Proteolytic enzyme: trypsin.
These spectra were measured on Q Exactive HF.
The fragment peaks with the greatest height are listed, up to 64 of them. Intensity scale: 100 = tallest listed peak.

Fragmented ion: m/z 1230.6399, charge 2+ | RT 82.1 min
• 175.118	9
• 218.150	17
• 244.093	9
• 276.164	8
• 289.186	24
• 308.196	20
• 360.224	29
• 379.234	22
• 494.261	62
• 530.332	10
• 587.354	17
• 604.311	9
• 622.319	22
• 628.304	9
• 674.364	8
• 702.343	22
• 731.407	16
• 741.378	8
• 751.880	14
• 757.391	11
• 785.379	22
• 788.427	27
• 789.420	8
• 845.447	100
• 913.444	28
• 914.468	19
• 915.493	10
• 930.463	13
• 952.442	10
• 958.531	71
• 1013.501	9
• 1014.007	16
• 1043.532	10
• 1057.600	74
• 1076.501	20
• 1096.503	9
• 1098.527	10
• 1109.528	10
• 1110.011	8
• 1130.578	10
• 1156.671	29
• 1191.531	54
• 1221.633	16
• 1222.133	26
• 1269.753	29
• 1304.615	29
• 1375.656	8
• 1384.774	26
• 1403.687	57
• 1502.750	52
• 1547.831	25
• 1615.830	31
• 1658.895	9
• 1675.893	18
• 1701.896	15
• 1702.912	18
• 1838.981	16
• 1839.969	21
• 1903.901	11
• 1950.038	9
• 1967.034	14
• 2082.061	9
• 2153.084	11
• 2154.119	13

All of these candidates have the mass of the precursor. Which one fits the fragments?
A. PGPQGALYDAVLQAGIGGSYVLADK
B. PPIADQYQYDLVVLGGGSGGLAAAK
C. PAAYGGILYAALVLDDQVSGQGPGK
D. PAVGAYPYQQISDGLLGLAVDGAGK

B
b and y ions that find a matching peak: 1 for A, 31 for B, 0 for C and 0 for D.

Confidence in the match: very strong
Peak identities: 218.150 [y2] | 289.186 [y3] | 360.224 [y4] | 530.332 [y6] | 587.354 [y7] | 731.407 [y9] | 788.427 [y10] | 845.447 [y11] | 958.531 [y12] | 1057.600 [y13] | 1156.671 [y14] | 1269.753 [y15] | 1384.774 [y16] | 1547.831 [y17] | 1675.893 [y18] | 1838.981 [y19] | 1967.034 [y20] | 2082.061 [y21] | 2153.084 [y22] | 308.196 [b3] | 379.234 [b4] | 494.261 [b5] | 622.319 [b6] | 785.379 [b7] | 913.444 [b8] | 1076.501 [b9] | 1191.531 [b10] | 1304.615 [b11] | 1403.687 [b12] | 1502.750 [b13] | 1615.830 [b14] | 1658.895 [y18-NH3] | 604.311 [b6-H2O] | 757.391 [a7] | 1221.633 [p-H2O 2+] | 1222.133 [p-NH3 2+] | 244.093 [internal DQ]